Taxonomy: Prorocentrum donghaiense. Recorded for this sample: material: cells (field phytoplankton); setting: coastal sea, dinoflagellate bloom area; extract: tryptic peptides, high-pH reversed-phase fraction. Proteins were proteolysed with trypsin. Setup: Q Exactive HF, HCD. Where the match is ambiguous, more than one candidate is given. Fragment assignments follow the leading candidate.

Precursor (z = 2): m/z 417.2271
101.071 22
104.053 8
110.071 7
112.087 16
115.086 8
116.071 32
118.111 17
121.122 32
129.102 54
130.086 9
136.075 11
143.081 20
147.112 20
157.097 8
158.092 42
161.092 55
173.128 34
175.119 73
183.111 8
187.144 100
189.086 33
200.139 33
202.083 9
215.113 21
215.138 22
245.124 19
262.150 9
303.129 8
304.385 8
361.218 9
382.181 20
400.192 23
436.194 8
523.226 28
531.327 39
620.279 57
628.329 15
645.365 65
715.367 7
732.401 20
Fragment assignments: 175.119 y1 +R | 262.150 y2 +S | 361.218 y3 +V | 531.327 y5 +IG | 645.365 y6 +N | 732.401 y7 +S | 189.086 b2 +TS | 303.129 b3 +N | 158.092 y1-NH3 | 245.124 y2-NH3 | 715.367 y7-NH3 | 161.092 a2 | 112.087 imm R-NH3
Possible identities:
- TSNIGVSR - 99%
Chemical formula: C33H60N12O13
Monoisotopic mass: 832.4403 Da
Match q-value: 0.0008
Protein match: PA domain-containing protein (PCOR1329_LOCUS52410, A0ABN9UXA6)
Location: 219-226
Observed mass: 832.440 Da